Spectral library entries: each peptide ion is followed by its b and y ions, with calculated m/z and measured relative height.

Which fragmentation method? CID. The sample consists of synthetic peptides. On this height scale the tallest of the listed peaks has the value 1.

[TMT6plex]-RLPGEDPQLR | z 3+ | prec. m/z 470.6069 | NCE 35
379.196: 0.02 <y6++>
416.262: 0.01 <y3+>
456.233: 0.01 <y8++>
497.780: 0.03 <b7++>
499.355: 0.01 <b2+>
512.775: 0.04 <y9++>
513.314: 1.00 <y4+>
561.809: 0.16 <b8++>
618.351: 0.07 <b9++>
628.341: 0.07 <y5+>
814.405: 0.01 <y7+>
897.499: 0.02 <b6+>
911.458: 0.01 <y8+>

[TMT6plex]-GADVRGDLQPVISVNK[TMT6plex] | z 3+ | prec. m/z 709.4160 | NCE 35
358.229: 0.02 <b2+>
376.276: 0.11 <y1+>
393.227: 0.02 <b6++>
444.789: 0.01 <y6++>
450.740: 0.19 <b7++>
473.256: 0.50 <b3+>
490.319: 0.13 <y2+>
493.316: 0.03 <y7++>
507.283: 0.04 <b8++>
557.345: 0.02 <y8++>
571.312: 0.18 <b9++>
572.324: 0.02 <b4+>
589.387: 0.07 <y3+>
619.838: 0.05 <b10++>
669.372: 0.17 <b11++>
671.401: 0.04 <y10++>
676.419: 0.63 <y4+>
699.911: 0.11 <y11++>
725.914: 0.09 <b12++>
769.430: 0.06 <b13++>
777.962: 0.02 <y12++>
789.503: 0.08 <y5+>
818.965: 0.12 <b14++>
827.496: 1.00 <y13++>
875.986: 0.05 <b15++>
885.010: 0.04 <y14++>
888.572: 0.03 <y6+>
900.474: 0.02 <b7+>
985.624: 0.39 <y7+>
1013.558: 0.01 <b8+>
1113.683: 0.01 <y8+>
1141.616: 0.04 <b9+>
1226.767: 0.04 <y9+>
1398.815: 0.02 <y11+>
1450.822: 0.01 <b12+>

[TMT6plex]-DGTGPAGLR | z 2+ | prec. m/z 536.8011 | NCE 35
175.119: 0.14 <y1+>
288.203: 0.01 <y2+>
345.224: 0.45 <y3+>
402.219: 0.06 <b2+>
416.262: 0.01 <y4+>
503.266: 0.12 <b3+>
513.314: 0.10 <y5+>
560.288: 0.22 <b4+>
570.336: 0.12 <y6+>
657.341: 0.02 <b5+>
671.383: 0.06 <y7+>
728.405: 1.00 <y8+>
785.399: 0.48 <b7+>
898.483: 0.29 <b8+>

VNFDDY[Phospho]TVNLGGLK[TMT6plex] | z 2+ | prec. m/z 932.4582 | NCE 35
361.187: 0.04 <b3+>
376.276: 0.67 <y1+>
476.214: 0.04 <b4+>
489.360: 0.19 <y2+>
515.827: 0.03 <y8++>
546.381: 0.24 <y3+>
591.241: 0.09 <b5+>
603.403: 1.00 <y4+>
637.341: 0.02 <y9++>
694.855: 0.05 <y10++>
716.487: 0.34 <y5+>
752.368: 0.02 <y11++>
825.903: 0.13 <y12++>
830.530: 0.82 <y6+>
834.271: 0.17 <b6+>
882.924: 0.20 <y13++>
935.318: 0.02 <b7+>
1030.646: 0.24 <y8+>
1034.387: 0.22 <b8+>
1148.430: 0.15 <b9+>
1261.514: 0.36 <b10+>
1273.675: 0.10 <y9+>
1318.535: 0.05 <b11+>
1375.557: 0.06 <b12+>
1388.702: 0.08 <y10+>
1488.641: 0.14 <b13+>
1503.729: 0.04 <y11+>

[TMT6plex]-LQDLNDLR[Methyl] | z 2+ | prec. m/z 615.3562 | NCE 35
189.135: 0.04 <y1+>
302.219: 0.57 <y2+>
343.254: 0.09 <b1+>
417.246: 0.01 <y3+>
471.313: 0.06 <b2+>
531.289: 0.02 <y4+>
586.340: 0.63 <b3+>
644.373: 0.51 <y5+>
699.424: 0.06 <b4+>
759.400: 0.05 <y6+>
813.467: 0.04 <b5+>
887.458: 0.08 <y7+>
928.494: 1.00 <b6+>
1041.578: 0.15 <b7+>

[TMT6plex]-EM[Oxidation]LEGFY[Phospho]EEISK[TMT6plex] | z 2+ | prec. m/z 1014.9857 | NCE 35
359.213: 0.17 <b1+>
376.276: 0.29 <y1+>
463.308: 0.29 <y2+>
506.248: 0.11 <b2+>
539.257: 0.05 <y6++>
576.392: 0.26 <y3+>
619.332: 0.15 <b3+>
705.434: 0.18 <y4+>
748.375: 0.54 <b4+>
762.365: 0.02 <y10++>
805.396: 0.09 <b5+>
834.477: 0.15 <y5+>
835.883: 0.05 <y11++>
952.465: 0.25 <b6+>
1077.507: 0.16 <y6+>
1195.494: 0.08 <b7+>
1224.575: 0.08 <y7+>
1281.597: 1.00 <y8+>
1324.537: 0.15 <b8+>
1410.639: 0.06 <y9+>
1453.580: 0.14 <b9+>
1523.723: 0.15 <y10+>
1566.664: 0.16 <b10+>
1653.696: 0.05 <b11+>
1670.759: 0.08 <y11+>

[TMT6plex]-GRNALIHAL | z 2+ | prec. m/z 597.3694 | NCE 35
340.198: 0.09 <y3+>
371.232: 0.04 <b5++>
427.774: 0.06 <b6++>
443.293: 0.01 <b2+>
453.282: 0.02 <y4+>
454.277: 0.01 <y8++>
496.304: 1.00 <b7++>
531.822: 0.70 <b8++>
557.336: 0.02 <b3+>
566.366: 0.01 <y5+>
628.373: 0.02 <b4+>
741.457: 0.08 <b5+>
854.541: 0.26 <b6+>
991.600: 0.01 <b7+>

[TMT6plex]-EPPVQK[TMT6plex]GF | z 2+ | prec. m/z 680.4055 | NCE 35
359.213: 0.55 <b1+>
452.776: 0.05 <y6++>
456.266: 0.04 <b2+>
501.303: 0.66 <y7++>
569.355: 0.13 <b6++>
580.366: 0.08 <y3+>
597.866: 0.15 <b7++>
652.387: 0.04 <b4+>
708.424: 0.09 <y4+>
780.445: 0.05 <b5+>
807.493: 0.04 <y5+>
904.545: 0.09 <y6+>
1001.598: 1.00 <y7+>

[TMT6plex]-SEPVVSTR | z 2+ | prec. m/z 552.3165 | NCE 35
175.119: 0.10 <y1+>
231.637: 0.02 <y4++>
276.167: 0.02 <y2+>
317.202: 0.06 <b1+>
329.698: 0.01 <y6++>
363.199: 0.04 <y3+>
446.245: 0.32 <b2+>
462.267: 0.04 <y4+>
543.298: 1.00 <b3+>
561.336: 0.02 <y5+>
642.366: 0.26 <b4+>
658.388: 0.48 <y6+>
741.434: 0.27 <b5+>
787.431: 0.07 <y7+>
828.466: 0.08 <b6+>
929.514: 0.11 <b7+>

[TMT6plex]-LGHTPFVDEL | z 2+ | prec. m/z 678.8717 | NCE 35
343.254: 0.01 <b1+>
400.276: 0.02 <b2+>
441.755: 0.20 <b6++>
475.240: 0.02 <y4+>
491.290: 0.16 <b7++>
507.748: 0.02 <y9++>
537.335: 0.11 <b3+>
548.803: 0.55 <b8++>
613.324: 1.00 <b9++>
622.308: 0.07 <y5+>
638.382: 0.48 <b4+>
719.361: 0.32 <y6+>
820.409: 0.06 <y7+>
882.503: 0.07 <b6+>
981.572: 0.07 <b7+>
1096.599: 0.03 <b8+>

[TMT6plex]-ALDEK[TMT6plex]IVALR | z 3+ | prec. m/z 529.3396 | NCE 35
175.119: 0.15 <y1+>
288.203: 0.02 <y2+>
301.207: 0.14 <b1+>
359.240: 0.03 <y3+>
414.291: 0.15 <b2+>
458.309: 0.06 <y4+>
464.829: 0.28 <y6++>
508.313: 0.33 <b5++>
564.855: 0.28 <b6++>
571.393: 0.04 <y5+>
586.864: 0.07 <y8++>
614.389: 0.36 <b7++>
643.406: 0.14 <y9++>
649.908: 1.00 <b8++>
658.361: 0.08 <b4+>
706.450: 0.44 <b9++>